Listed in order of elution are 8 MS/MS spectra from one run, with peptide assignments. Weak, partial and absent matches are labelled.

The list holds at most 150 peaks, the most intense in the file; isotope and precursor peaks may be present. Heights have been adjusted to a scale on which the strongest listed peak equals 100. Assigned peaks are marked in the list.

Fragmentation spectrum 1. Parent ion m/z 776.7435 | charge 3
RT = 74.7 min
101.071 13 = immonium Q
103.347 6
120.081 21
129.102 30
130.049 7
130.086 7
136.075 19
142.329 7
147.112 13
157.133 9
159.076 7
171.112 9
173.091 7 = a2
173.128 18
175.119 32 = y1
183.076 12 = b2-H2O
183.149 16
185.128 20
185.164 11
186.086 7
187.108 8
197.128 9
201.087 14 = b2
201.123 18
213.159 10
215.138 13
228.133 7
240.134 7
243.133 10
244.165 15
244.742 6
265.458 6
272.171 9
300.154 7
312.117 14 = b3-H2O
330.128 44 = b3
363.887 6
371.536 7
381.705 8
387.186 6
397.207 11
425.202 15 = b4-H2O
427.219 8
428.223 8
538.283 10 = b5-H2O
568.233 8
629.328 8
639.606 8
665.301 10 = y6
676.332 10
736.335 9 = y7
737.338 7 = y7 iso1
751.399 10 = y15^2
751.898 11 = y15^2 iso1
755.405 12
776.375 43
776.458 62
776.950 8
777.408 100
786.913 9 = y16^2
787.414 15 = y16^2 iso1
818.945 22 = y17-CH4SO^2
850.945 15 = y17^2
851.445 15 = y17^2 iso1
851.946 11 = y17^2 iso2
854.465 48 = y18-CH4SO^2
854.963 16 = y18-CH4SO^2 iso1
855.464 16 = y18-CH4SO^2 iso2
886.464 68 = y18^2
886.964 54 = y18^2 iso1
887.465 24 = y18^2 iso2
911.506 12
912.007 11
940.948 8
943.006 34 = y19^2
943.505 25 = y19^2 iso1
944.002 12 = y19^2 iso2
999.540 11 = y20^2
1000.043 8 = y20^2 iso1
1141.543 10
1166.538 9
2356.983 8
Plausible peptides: {"EAEIIAQAGRPGALTIATNM[Oxidation]AGR as its M+1 isotope": "highly likely"}
Bond coverage: 10 of 22 | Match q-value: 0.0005 | Measured neutral mass: 2327.209 Da (M+1 peak)

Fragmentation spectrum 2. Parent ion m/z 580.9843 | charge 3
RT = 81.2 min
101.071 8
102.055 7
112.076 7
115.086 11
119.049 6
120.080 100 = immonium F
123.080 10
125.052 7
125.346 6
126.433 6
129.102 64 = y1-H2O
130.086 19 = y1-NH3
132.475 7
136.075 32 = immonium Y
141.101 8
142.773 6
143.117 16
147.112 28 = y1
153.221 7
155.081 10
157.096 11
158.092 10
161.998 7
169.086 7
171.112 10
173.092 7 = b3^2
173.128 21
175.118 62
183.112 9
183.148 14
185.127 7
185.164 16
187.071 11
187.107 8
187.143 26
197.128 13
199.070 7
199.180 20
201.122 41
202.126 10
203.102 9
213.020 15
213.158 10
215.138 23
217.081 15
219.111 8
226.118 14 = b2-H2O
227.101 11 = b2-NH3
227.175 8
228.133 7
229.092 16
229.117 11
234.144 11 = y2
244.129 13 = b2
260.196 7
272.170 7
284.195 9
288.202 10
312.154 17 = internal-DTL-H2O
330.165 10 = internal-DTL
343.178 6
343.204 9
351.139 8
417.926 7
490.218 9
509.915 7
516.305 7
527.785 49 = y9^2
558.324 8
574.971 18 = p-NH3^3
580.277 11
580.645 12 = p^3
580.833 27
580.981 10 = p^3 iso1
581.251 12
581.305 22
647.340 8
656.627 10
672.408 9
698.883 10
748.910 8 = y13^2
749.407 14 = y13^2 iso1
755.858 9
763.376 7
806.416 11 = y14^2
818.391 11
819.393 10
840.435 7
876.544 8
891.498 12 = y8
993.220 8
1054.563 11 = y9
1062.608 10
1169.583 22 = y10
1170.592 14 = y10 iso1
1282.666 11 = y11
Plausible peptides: {"KDTLIDYGFRLPSSK as its M+1 isotope": "almost certain"}
Bond coverage: 9 of 14 | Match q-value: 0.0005 | Measured neutral mass: 1739.931 Da (M+1 peak)

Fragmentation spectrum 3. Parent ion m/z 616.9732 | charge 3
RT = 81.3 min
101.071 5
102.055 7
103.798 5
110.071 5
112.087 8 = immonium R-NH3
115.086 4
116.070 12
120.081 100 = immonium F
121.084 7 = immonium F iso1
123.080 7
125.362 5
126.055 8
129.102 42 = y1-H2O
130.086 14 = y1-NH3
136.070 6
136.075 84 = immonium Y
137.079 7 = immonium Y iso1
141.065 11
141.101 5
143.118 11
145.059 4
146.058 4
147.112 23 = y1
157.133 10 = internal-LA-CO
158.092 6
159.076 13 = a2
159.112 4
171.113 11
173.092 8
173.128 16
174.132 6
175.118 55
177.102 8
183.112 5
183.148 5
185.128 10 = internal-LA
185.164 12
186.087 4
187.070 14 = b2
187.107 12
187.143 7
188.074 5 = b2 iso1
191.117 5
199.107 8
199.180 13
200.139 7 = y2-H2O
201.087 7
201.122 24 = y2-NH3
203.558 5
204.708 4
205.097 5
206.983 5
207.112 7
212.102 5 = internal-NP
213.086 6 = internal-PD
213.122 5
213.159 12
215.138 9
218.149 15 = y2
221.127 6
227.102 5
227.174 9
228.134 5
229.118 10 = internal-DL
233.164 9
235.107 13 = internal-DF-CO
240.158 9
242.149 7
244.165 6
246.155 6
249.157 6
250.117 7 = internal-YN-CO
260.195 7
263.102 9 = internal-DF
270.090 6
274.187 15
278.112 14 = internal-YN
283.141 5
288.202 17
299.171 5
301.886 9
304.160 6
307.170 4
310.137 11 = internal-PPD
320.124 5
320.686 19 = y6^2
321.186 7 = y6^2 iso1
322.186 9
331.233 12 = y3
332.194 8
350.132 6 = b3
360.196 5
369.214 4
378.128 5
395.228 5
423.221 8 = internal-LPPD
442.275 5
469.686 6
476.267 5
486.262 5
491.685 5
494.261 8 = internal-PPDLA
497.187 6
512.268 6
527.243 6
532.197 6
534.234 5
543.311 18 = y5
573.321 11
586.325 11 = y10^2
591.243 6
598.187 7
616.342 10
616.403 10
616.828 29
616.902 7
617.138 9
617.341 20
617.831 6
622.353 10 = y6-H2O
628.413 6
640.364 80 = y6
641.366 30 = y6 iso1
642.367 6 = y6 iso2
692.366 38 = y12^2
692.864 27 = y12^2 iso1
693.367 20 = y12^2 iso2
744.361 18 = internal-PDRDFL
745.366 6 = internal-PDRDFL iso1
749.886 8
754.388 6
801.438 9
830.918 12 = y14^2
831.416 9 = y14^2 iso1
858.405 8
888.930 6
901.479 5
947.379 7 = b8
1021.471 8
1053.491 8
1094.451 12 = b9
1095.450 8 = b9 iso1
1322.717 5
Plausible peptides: {"ADYNPDRDFLPPDLAK as its M+2 isotope": "almost certain"}
Bond coverage: 11 of 15 | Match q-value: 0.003 | Measured neutral mass: 1847.898 Da (M+2 peak)

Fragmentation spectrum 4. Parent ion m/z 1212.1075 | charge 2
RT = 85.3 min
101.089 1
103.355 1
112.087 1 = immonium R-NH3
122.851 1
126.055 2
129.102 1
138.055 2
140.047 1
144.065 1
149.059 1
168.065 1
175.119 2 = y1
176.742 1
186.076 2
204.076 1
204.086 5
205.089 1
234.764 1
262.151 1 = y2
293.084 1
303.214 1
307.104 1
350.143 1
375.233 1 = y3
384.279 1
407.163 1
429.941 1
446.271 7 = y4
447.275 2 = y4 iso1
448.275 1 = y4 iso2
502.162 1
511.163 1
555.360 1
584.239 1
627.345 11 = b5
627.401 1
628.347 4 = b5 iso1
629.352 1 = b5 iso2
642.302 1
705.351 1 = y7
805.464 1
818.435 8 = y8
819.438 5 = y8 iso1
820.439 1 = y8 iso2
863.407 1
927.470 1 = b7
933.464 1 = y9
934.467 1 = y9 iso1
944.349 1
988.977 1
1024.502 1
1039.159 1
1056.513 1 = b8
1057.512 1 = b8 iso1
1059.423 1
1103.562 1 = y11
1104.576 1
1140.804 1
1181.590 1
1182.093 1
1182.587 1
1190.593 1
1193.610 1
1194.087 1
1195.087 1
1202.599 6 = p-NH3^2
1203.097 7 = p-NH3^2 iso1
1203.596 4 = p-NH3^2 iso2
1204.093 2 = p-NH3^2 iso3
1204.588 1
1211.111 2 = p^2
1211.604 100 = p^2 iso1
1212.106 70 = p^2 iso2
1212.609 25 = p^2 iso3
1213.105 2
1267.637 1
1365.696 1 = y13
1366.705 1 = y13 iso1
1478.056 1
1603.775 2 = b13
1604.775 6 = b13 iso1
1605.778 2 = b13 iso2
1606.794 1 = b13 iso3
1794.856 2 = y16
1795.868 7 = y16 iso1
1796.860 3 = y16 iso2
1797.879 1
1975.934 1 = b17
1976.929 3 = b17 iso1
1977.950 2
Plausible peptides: {"LLREDHYEVYGLDIGSDAISR as its M+2 isotope": "almost certain"}
Bond coverage: 11 of 20 | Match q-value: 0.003 | Measured neutral mass: 2422.200 Da (M+2 peak)

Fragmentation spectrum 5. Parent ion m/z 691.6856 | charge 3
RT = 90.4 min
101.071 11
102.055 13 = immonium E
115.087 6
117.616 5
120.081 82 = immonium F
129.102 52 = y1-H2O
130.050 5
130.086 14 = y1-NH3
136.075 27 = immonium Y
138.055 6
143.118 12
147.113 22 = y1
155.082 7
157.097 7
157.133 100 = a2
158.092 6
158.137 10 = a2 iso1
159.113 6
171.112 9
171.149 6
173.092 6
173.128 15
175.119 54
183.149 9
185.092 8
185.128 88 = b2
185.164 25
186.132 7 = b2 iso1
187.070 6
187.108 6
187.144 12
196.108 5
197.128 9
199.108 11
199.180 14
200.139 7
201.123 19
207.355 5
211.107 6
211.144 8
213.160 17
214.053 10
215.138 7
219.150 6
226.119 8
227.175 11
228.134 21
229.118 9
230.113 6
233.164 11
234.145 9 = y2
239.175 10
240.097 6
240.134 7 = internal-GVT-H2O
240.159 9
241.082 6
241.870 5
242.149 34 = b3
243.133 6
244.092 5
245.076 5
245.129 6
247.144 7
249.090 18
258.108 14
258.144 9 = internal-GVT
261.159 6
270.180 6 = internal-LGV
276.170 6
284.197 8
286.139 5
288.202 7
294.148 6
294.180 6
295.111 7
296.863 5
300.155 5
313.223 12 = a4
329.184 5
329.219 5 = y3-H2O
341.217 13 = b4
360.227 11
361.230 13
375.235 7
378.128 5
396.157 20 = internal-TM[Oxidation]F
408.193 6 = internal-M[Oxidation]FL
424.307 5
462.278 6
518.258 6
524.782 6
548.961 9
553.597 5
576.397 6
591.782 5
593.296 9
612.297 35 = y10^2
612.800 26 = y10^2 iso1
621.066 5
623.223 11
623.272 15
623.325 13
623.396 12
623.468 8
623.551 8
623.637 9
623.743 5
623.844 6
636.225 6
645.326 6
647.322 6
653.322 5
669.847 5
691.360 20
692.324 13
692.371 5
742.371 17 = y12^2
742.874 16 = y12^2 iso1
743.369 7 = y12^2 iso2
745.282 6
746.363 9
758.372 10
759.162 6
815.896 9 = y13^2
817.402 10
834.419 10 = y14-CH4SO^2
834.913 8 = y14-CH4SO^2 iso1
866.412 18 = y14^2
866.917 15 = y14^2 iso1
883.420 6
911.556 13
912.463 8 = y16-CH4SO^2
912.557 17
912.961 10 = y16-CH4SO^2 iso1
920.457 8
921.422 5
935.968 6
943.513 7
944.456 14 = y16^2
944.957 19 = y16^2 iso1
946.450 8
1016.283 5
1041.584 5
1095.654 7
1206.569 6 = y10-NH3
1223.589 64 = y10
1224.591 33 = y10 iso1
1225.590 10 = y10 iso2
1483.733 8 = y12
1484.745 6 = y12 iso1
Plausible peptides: {"ALGVTM[Oxidation]FLPEEDRYSLSK as its M+1 isotope": "highly likely"}
Bond coverage: 8 of 17 | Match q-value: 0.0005 | Measured neutral mass: 2072.035 Da (M+1 peak)

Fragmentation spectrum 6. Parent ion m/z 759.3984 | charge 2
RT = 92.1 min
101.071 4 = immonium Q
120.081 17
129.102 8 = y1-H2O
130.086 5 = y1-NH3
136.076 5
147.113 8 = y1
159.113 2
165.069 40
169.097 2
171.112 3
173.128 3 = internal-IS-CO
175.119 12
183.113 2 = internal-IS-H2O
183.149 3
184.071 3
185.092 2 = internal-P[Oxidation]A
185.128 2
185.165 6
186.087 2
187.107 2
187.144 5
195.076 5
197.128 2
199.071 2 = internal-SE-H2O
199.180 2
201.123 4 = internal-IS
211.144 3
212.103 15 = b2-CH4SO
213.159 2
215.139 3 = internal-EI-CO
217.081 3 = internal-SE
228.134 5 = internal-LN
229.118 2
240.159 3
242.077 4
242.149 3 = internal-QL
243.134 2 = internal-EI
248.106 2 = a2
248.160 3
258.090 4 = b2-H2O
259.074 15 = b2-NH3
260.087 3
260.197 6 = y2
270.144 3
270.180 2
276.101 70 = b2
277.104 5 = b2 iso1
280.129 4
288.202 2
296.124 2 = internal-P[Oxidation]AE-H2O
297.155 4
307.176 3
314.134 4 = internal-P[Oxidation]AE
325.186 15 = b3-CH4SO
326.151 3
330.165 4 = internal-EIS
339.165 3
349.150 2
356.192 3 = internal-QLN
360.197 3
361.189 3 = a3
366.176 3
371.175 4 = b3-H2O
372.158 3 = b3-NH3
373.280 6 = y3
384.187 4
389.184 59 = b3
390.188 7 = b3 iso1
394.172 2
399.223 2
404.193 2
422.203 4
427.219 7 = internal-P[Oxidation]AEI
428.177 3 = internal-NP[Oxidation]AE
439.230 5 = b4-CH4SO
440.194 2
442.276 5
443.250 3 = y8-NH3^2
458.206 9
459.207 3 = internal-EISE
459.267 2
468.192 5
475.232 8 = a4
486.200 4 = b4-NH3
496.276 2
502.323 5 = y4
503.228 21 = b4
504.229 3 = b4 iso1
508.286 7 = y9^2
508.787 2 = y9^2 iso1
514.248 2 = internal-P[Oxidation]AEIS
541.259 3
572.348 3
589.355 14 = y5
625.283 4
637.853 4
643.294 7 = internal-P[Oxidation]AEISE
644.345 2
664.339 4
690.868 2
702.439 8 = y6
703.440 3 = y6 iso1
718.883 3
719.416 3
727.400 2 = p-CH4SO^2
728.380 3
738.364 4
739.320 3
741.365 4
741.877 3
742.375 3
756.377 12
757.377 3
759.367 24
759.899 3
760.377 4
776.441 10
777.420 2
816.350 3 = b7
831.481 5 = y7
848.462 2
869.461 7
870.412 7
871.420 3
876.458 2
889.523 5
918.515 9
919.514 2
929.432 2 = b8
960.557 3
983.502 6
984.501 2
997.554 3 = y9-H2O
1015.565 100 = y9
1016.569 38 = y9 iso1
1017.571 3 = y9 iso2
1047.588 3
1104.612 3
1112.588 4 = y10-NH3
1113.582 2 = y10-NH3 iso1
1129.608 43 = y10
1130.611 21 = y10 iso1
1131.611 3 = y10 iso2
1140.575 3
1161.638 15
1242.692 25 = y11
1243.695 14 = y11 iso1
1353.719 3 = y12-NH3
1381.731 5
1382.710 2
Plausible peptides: {"M[Oxidation]QLNP[Oxidation]AEISELIK": "about even"}
Measured neutral mass: 1516.782 Da

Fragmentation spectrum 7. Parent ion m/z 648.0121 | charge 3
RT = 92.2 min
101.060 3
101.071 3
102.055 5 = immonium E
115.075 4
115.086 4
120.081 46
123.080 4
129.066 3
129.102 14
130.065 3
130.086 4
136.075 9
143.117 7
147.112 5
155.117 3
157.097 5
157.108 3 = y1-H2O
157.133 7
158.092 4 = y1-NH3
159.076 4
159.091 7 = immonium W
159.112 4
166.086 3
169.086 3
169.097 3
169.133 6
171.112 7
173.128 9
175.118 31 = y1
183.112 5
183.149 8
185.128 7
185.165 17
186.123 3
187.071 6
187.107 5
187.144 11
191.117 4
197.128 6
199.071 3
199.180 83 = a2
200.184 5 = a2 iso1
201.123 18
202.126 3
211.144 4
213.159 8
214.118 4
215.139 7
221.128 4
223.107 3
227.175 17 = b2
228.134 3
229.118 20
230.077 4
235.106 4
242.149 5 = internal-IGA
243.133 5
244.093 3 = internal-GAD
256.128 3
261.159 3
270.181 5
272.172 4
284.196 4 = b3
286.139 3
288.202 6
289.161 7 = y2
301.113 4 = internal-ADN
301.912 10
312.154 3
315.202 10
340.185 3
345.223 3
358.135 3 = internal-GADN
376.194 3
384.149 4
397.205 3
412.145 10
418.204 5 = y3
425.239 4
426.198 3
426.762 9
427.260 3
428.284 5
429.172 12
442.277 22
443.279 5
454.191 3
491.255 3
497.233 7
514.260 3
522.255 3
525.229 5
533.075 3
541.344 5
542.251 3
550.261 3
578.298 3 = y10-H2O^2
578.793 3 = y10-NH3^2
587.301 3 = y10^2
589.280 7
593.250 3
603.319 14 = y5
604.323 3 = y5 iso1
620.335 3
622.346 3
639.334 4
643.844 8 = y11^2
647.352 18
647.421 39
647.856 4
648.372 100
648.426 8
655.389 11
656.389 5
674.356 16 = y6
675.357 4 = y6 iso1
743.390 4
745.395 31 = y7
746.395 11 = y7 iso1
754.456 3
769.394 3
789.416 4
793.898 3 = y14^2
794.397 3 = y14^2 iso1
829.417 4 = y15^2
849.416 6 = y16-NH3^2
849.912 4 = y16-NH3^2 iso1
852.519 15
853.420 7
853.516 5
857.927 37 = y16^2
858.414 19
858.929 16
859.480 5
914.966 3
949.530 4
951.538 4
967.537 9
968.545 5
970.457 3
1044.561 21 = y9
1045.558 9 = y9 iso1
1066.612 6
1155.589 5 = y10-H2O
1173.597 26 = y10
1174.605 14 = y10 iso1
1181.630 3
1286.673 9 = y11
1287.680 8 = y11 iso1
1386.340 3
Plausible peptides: {"LIGADNAIEWIAAGKENR as its M+1 isotope": "almost certain"}
Bond coverage: 12 of 17 | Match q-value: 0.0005 | Measured neutral mass: 1941.014 Da (M+1 peak)

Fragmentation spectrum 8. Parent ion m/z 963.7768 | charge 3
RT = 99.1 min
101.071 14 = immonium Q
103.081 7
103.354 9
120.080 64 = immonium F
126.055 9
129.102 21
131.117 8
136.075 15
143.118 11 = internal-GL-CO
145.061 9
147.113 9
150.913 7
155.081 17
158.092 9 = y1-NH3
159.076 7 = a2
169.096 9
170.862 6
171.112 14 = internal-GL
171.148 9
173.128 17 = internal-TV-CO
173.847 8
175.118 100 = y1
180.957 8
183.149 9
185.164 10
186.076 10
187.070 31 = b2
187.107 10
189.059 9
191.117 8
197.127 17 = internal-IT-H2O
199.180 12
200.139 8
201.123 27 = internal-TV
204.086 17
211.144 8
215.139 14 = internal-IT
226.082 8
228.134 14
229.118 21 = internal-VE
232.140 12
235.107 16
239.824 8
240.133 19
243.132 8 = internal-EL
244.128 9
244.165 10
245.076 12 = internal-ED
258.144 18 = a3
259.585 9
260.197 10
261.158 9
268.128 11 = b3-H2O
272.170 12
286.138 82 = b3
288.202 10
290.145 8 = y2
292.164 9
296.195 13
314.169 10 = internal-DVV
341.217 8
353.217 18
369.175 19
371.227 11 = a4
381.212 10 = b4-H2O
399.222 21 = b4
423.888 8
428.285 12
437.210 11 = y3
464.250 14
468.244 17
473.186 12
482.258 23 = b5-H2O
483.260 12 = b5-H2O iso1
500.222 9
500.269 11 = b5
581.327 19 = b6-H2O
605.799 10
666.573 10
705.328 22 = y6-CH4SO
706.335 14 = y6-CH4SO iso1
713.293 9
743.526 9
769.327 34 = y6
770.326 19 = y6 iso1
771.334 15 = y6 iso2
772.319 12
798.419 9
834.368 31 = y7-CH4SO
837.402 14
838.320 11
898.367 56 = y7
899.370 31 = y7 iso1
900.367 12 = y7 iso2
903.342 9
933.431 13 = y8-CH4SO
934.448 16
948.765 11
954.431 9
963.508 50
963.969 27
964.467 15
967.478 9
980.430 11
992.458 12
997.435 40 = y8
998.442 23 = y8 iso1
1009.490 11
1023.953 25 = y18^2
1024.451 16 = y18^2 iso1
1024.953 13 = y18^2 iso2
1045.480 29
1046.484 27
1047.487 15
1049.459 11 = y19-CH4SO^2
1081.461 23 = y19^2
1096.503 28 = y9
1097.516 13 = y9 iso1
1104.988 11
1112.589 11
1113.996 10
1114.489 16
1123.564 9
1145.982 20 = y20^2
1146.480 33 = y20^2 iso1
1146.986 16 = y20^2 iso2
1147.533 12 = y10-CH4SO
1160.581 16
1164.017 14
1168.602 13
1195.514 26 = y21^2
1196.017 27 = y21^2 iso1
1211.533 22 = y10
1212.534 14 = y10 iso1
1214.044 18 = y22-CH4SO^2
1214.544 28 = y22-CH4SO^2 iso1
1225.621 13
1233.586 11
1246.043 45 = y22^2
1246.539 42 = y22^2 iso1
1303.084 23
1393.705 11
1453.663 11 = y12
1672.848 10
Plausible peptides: {"EGVITVEDGTGLQDELDVVEGM[Oxidation]QFDR and a sodium ion in place of a proton (+21.982 Da), position not fixed by the fragments": "highly likely"}
Measured neutral mass: 2888.309 Da

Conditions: Enzyme: trypsin. Which instrument? Q Exactive HF.